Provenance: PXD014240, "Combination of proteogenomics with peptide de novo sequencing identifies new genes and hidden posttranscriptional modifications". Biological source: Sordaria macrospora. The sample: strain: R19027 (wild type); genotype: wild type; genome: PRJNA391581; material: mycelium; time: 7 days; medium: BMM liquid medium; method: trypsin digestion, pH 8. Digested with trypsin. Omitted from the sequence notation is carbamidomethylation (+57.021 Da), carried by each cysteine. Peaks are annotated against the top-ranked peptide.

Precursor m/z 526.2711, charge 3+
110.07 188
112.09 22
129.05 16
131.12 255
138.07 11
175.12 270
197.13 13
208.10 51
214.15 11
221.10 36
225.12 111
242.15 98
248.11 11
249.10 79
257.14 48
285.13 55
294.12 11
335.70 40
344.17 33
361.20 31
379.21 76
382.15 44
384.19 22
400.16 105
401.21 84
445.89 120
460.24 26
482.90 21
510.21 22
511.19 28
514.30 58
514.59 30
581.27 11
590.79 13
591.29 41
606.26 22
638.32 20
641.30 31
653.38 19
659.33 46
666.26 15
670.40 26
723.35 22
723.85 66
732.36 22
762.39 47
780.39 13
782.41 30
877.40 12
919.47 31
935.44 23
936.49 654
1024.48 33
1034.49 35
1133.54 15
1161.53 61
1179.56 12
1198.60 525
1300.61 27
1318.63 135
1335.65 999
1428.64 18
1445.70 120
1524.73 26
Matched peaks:
mz,ion
175.12,y1
401.21,y3
514.30,y4
670.40,y5
335.70,y5^2
936.49,y7
1198.60,y9
1335.65,y10
445.89,y10^3
732.36,y11^2
242.15,b2
379.21,b3
641.30,b5
384.19,y3-NH3
653.38,y5-NH3
782.41,y6-NH3
919.47,y7-NH3
460.24,y7-NH3^2
590.79,y9-H2O^2
591.29,y9-NH3^2
1318.63,y10-NH3
659.33,y10-H2O^2
1445.70,y11-H2O
723.35,y11-H2O^2
723.85,y11-NH3^2
225.12,b2-NH3
361.20,b3-H2O
214.15,a2
257.14,internal-HF-CO
285.13,internal-HF
400.16,internal-HFD
112.09,Imm-R-NH3
Best candidate: LQHFDHERIPER
Assignment confidence: 99%
Other possibilities: none found
Mods: none
Theoretical neutral mass: 1575.7906 Da
Intensity explained: 76%
Cleavages seen: 8 of 11
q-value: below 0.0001
Protein: Catalase (SMACR_06468, A0A8S8ZN54)
Order not fixed by the main ion series: F4-D5, H6-E7, P10-E11